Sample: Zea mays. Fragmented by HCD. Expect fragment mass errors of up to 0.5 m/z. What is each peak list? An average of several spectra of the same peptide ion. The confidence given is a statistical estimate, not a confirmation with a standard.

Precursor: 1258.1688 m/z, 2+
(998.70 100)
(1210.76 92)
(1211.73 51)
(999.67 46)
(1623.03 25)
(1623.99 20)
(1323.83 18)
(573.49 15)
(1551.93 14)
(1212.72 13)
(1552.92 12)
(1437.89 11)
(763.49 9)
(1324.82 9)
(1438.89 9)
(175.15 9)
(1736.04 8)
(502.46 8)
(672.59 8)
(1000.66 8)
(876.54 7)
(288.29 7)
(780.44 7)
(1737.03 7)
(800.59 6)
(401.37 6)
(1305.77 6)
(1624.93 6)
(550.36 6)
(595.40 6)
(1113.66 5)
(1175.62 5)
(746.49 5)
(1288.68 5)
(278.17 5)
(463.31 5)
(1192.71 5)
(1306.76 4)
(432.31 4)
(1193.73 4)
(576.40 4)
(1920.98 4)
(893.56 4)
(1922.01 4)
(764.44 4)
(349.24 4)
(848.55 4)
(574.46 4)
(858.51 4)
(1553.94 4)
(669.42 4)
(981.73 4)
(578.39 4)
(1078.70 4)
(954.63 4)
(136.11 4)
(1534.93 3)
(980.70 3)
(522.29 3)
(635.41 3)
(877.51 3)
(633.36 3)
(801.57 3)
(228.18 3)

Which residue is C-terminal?
Residue: arginine (R).

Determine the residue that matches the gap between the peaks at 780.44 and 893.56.
The spacing comes out at 113.12. That corresponds to leucine or isoleucine (L/I), residue mass 113.08.

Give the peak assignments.
175.15 y1+ +R; 288.29 y2+ +L; 401.37 y3+ +L; 502.46 y4+ +T; 573.49 y5+ +A; 672.59 y6+ +V; 800.59 y7+ +Q; 998.70 y9+ +PT; 1113.66 y10+ +D; 1210.76 y11+ +P; 1323.83 y12+ +L; 1437.89 y13+ +N; 1551.93 y14+ +N; 1623.03 y15+ +A; 1736.04 y16+ +I; 432.31 b4+; 595.40 b5+ +Y; 780.44 b7+ +GQ; 893.56 b8+ +I; 1078.70 b10+ +AN; 1305.77 b12+ +NL; 980.70 y9-H2O+; 981.73 y9-NH3+; 1534.93 y14-NH3+; 578.39 b5-NH3+; 635.41 b6-NH3+; 763.49 b7-NH3+; 876.54 b8-NH3+; 1175.62 b11-NH3+; 1288.68 b12-NH3+; 136.11 Y immonium; 574.46 y5+ 13C; 764.44 b7-NH3+ 13C; 801.57 y7+ 13C; 877.51 b8-NH3+ 13C; 999.67 y9+ 13C; 1211.73 y11+ 13C; 1324.82 y12+ 13C; 1438.89 y13+ 13C; 1552.92 y14+ 13C; 1623.99 y15+ 13C; 1737.03 y16+ 13C

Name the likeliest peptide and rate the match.
FGINYGQIANNLPDPTQVATLLR
Assignment confidence: 99%

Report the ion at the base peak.
The annotation at m/z 998.70 is y9+, which stands for the last 9 residues (PTQVATLLR), charge 1+.